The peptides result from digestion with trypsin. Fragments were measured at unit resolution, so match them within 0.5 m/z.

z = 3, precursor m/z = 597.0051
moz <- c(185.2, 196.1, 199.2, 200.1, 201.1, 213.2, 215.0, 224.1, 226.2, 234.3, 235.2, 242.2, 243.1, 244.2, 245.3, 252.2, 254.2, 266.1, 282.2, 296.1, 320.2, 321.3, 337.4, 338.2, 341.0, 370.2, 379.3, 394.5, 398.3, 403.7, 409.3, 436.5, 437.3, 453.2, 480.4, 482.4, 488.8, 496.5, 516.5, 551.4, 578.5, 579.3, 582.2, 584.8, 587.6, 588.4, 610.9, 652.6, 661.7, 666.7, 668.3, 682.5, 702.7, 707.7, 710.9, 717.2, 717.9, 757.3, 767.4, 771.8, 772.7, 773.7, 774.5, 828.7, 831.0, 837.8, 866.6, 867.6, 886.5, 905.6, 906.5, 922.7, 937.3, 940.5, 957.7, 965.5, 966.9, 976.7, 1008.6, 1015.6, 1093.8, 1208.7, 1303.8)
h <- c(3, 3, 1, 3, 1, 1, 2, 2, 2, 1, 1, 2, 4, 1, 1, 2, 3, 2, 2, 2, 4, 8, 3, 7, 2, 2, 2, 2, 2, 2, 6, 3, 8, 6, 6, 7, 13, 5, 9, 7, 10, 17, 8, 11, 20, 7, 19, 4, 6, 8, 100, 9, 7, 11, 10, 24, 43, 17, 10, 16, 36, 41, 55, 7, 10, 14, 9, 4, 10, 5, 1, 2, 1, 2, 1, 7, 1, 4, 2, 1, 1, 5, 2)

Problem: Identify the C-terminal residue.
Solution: Arginine, i.e. R.

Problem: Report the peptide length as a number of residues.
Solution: 15 amino acid residues.

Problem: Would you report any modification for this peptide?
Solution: Yes. To be listed: a heavy SILAC label on K14 and a heavy SILAC label on R15.

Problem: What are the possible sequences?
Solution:
- QLLVDMIAVQDLEK[Label:13C(6)15N(2)]R[Label:13C(6)15N(4)], 0.99

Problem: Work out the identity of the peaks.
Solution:
185.2 y1+
321.3 y2+
337.4 b3-H2O+
338.2 b3-NH3+
398.3 b7-H2O++
403.7 y6++
437.3 b4-NH3+
453.2 y7++
488.8 y8++
551.4 b5-H2O+
610.9 y10++
668.3 y11++
682.5 b6-H2O+
717.9 y12++
774.5 y13++
831.0 y14++
866.6 b8-H2O+
867.6 b8-H2O+ isotope
905.6 y7+
906.5 y7+ isotope
965.5 b9-H2O+
976.7 y8+

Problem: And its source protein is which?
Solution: 3-hexulose-6-phosphate synthase (SAV0570, Q99W39), residues 105 to 119.

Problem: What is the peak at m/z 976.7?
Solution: m/z 976.7 is assigned as y8+, that is, the last 8 residues (AVQDLEKR), charge 1+.

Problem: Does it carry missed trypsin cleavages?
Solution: Count: 0.

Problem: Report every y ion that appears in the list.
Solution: y1, y2, y6, y7, y8, y10, y11, y12, y13 and y14.